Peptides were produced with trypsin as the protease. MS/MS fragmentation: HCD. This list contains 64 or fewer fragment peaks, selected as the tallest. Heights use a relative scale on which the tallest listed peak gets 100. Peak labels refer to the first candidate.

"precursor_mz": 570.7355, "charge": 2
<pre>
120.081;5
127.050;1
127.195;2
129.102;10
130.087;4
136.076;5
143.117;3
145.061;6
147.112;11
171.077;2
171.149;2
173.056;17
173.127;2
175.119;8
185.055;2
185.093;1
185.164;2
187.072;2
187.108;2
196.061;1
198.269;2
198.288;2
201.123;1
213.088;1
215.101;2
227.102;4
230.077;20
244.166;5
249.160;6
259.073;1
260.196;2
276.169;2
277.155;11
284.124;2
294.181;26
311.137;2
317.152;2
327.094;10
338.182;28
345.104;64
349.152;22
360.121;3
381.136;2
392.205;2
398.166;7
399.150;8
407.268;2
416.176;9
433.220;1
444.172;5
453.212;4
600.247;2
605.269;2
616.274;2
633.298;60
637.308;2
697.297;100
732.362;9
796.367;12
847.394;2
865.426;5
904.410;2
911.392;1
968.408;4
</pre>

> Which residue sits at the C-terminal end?
Arginine (R)

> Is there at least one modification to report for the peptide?
Yes: oxidation on M7.

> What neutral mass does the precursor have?
Neutral mass: 1139.456 Da; formula: (m/z − 1.00728) × 2.

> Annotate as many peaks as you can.
y1 +R	175.119
y2 +Y	338.182
y3 +D	453.212
y4 +M[+15.9949]	600.247
y5 +P	697.297
y5^2	349.152
y6 +V	796.367
b4	345.104
b5 +V	444.172
y5-CH4SO	633.298
y5-CH4SO^2	317.152
y6-CH4SO	732.362
b4-H2O	327.094
a5	416.176
int(DG-CO)	145.061
int(DG)	173.056
int(DGG)	230.077
int(PM[+15.9949]D)	360.121
immonium Y	136.076

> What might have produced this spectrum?
1. DDGGVPM[+15.9949]DYR: 0.90
2. DGDGVPM[+15.9949]DYR: 0.10

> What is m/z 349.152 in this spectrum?
That peak, m/z 349.152, is y5^2: the last 5 residues (PMDYR), charge 2+.